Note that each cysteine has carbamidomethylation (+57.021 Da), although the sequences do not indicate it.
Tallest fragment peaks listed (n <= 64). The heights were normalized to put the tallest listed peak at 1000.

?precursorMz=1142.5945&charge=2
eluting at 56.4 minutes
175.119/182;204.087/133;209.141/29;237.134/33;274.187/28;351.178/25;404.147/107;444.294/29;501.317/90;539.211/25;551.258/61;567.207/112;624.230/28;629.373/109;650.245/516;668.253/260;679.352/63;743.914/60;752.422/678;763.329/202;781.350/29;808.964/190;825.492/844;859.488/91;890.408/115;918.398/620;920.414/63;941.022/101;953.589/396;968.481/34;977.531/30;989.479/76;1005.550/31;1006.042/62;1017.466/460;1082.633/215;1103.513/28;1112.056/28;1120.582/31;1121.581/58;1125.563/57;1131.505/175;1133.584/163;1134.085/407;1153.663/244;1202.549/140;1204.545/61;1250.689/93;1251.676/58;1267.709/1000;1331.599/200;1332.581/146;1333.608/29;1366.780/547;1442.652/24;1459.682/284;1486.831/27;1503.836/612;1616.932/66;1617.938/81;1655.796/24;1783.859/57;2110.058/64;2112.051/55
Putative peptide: (-17.03)-QYEYTIHVNAEKPVQGAVVR
Estimated confidence: 99%
Modified residues: cyclisation to pyroglutamate on the N-terminus | Formula: C103H158N28O31 | Calculated monoisotopic mass: 2283.1648 Da | Precursor error: +4.2 ppm | Matched intensity: 90% | Order taken from the database: Q1-Y2, P13-V14, A17-V18
Fragment assignments:
  175.119 y1
  209.141 internal HV-CO
  237.134 internal HV
  274.187 y2
  351.178 internal HVN
  404.147 b3
  444.294 y4
  501.317 y5
  539.211 a4
  567.207 b4
  629.373 y6
  650.245 b5-H2O
  668.253 b5
  743.914 y14-NH3++
  752.422 y14++
  763.329 b6-H2O
  808.964 y15++
  825.492 y8
  859.488 y16++
  890.408 a7
  918.398 b7
  941.022 y17++
  953.589 y9
  1005.550 y18++
  1017.466 b8
  1082.633 y10
  1103.513 a9
  1131.505 b9
  1133.584 precursor-H2O++
  1134.085 precursor-NH3++
  1153.663 y11
  1202.549 b10
  1250.689 y12-NH3
  1267.709 y12
  1331.599 b11
  1366.780 y13
  1442.652 b12-NH3
  1459.682 b12
  1503.836 y14
  1616.932 y15
  1617.938 y15 isotope
  1655.796 b14
  1783.859 b15
  2110.058 b19

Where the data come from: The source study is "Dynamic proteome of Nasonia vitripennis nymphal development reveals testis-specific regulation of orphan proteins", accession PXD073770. Source organism: Nasonia vitripennis. The digest was prepared with trypsin. Spectra from Q Exactive HF.